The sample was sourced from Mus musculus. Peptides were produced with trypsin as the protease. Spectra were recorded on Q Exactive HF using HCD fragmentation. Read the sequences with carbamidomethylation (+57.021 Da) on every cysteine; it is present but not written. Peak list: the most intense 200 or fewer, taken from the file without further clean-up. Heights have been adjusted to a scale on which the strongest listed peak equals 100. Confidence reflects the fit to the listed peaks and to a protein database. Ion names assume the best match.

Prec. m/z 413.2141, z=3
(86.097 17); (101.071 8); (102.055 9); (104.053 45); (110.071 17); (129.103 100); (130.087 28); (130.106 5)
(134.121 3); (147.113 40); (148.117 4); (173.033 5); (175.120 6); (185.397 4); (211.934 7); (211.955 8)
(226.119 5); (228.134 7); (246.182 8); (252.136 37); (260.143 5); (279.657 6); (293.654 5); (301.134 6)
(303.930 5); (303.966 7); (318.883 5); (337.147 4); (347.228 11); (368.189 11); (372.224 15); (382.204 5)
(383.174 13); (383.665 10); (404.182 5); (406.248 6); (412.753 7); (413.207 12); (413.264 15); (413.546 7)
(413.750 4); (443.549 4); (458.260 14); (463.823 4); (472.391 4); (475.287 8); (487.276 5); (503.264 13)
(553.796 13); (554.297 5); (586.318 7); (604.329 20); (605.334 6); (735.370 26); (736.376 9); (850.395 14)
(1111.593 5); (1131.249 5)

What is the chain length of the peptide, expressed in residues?
It contains 10 residues.

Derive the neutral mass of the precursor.
The neutral mass is 1236.620 Da, from (m/z − 1.00728) × 3.

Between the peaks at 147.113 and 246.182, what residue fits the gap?
The gap amounts to 99.069; the matching residue is valine (V) at residue mass 99.068.

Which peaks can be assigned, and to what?
147.113: y1 +K, 246.182: y2 +V, 347.228: y3 +T, 475.287: y4 +Q, 604.329: y5 +E, 735.370: y6 +M, 368.189: y6++, 850.395: y7 +N(+0.98), 553.796: y9++ +KK, 260.143: b2 +MK, 503.264: b4 +KN(+0.98), 252.136: b4++, 129.103: y1-H2O, 130.087: y1-NH3, 458.260: y4-NH3, 586.318: y5-H2O, 372.224: int(KKN(+0.98)), 101.071: immonium Q, 102.055: immonium E, 104.053: immonium M, 130.106: y1-H2O 13C, 148.117: y1 13C, 554.297: y9++ 13C, 605.334: y5 13C, 736.376: y6 13C

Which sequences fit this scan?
{"MKKN(+0.98)MEQTVK": "firm, 99%"}

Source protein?
Myosin-2 (Myh2, G3UW82), residues 1789 to 1798 (not unique: other genes encoding it, 3).

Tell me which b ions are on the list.
b2 and b4.